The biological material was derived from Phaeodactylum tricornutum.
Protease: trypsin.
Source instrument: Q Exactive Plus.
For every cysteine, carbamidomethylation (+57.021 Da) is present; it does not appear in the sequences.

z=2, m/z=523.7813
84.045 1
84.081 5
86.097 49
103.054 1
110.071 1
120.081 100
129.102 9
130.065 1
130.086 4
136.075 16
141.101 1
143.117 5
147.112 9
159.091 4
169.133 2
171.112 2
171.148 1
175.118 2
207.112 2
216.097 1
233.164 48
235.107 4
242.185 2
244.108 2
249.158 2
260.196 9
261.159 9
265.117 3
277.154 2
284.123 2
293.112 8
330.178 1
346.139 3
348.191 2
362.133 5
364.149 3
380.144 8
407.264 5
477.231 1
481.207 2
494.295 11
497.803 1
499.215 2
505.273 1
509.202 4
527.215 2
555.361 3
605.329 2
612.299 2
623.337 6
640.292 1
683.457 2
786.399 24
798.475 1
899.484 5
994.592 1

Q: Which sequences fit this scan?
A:
* FLYESFLK [0.99]

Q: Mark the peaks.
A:
* 120.081 = imm F
* 86.097 = imm L/I
* 233.164 = a2
* 786.399 = y6
* 136.075 = imm Y
* 494.295 = y4
* 129.102 = y1-H2O
* 260.196 = y2
* 147.112 = y1
* 261.159 = b2
* 293.112 = int YE
* 380.144 = int YES
* 623.337 = y5
* 362.133 = int YES-H2O
* 84.081 = imm K-NH3
* 899.484 = y7
* 407.264 = y3
* 235.107 = int SF
* 130.086 = y1-NH3
* 364.149 = int ESF
* 346.139 = int ESF-H2O
* 265.117 = int YE-CO
* 249.158 = int LY-CO
* 612.299 = a5
* 605.329 = y5-H2O
* 527.215 = int YESF
* 348.191 = int SFL
* 207.112 = int SF-CO
* 277.154 = int LY
* 242.185 = y2-H2O
* 640.292 = b5
* 477.231 = int ESFL
* 330.178 = int SFL-H2O
* 84.045 = imm E-H2O

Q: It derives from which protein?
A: Receptor expression-enhancing protein (PTTT1_LOCUS26660, A0A8J9TNQ9), residues 107 to 114.

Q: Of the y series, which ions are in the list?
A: y1, y2, y3, y4, y5, y6 and y7.

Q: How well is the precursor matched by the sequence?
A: The calculated m/z is 523.7815, so the error is -0.4 ppm.